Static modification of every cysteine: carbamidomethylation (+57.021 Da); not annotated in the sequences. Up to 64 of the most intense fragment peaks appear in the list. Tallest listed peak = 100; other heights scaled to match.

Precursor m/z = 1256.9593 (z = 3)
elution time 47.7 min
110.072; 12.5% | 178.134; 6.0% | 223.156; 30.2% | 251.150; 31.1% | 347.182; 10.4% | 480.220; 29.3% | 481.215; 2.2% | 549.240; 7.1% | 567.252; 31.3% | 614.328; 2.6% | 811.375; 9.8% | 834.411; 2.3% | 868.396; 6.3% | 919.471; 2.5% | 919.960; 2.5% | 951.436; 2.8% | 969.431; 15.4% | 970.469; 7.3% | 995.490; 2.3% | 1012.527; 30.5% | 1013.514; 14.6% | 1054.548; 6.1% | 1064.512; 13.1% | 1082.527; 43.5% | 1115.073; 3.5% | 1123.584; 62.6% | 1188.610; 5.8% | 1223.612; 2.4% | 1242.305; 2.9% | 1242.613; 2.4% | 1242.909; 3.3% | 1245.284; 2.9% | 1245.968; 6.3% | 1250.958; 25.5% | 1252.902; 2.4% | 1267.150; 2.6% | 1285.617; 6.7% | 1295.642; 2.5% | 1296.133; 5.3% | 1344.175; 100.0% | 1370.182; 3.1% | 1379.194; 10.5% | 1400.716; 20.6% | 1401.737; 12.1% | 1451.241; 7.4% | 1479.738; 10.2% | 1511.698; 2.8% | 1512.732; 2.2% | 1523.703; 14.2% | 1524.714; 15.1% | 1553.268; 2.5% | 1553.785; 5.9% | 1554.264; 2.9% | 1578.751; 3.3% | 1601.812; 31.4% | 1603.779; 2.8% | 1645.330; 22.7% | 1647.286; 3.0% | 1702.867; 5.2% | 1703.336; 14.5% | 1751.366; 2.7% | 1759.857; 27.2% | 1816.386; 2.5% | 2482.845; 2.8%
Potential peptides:
  HINDSPFGTLPGSAEPPLTAVRPEGSEPPGFPTSGPR - 0.99
Modifications: none; Calculated mass: 3767.8544 Da; Cleavages seen: 20 of 36; Source protein: Reticulon-4 receptor (RTN4R, Q9BZR6); Location: 378-414; Species: Homo sapiens; Precursor neutral mass: 3767.856 Da
Annotation: 614.328: y6, 1012.527: y10, 1285.617: y13, 1511.698: y15, 834.411: y16²⁺, 919.471: y18²⁺, 1123.584: y22²⁺, 1223.612: y24²⁺, 1267.150: y25²⁺, 1295.642: y26²⁺, 1344.175: y27²⁺, 1400.716: y28²⁺, 1451.241: y29²⁺, 1479.738: y30²⁺, 1553.268: y31²⁺, 1601.812: y32²⁺, 1645.330: y33²⁺, 1702.867: y34²⁺, 1759.857: y35²⁺, 1816.386: y36²⁺, 251.150: b2, 480.220: b4, 567.252: b5, 811.375: b7, 868.396: b8, 969.431: b9, 1082.527: b10, 1523.703: b15, 1242.613: b24²⁺, 1379.194: b27²⁺, 995.490: y10-NH3, 1115.073: y22-NH3²⁺, 1751.366: y35-NH3²⁺, 347.182: b3-H2O, 549.240: b5-H2O, 951.436: b9-H2O, 1064.512: b10-H2O, 1370.182: b27-H2O²⁺, 223.156: a2, 1250.958: prec-H2O³⁺, 110.072: H immonium, 1296.133: y26²⁺ M+1, 1524.714: b15 M+1

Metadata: Sample: Homo sapiens. Peptides were generated by digestion with trypsin. Fragmentation by HCD.